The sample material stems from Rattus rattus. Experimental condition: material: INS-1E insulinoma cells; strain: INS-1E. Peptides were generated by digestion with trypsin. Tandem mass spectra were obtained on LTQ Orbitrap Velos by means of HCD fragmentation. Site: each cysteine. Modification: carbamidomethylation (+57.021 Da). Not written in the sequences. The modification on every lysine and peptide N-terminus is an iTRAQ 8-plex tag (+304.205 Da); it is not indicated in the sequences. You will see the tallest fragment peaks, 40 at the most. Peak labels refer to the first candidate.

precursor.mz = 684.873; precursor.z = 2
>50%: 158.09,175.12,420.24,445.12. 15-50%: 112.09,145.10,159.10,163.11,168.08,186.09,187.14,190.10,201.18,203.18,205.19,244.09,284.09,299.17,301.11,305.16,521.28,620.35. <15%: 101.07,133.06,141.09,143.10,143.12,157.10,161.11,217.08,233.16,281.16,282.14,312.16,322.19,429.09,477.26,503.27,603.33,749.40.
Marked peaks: y1 = 175.12, y2 = 322.19, y5 = 620.35, b1 = 420.24, b2 = 521.28, b4 = 749.40, y1-17 = 158.09, y2-17 = 305.16, y5-17 = 603.33, b2-18 = 503.27, int. QGL = 299.17, int. DQG = 301.11, immonium Q = 101.07, immonium R-17 = 112.09
Putative peptide: DTIDQGLFR 0.99
Modified residues: only the fixed ones; Elemental formula: C53[13C]7H97N16[15N]O19; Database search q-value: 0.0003; Measured neutral mass: 1367.731 Da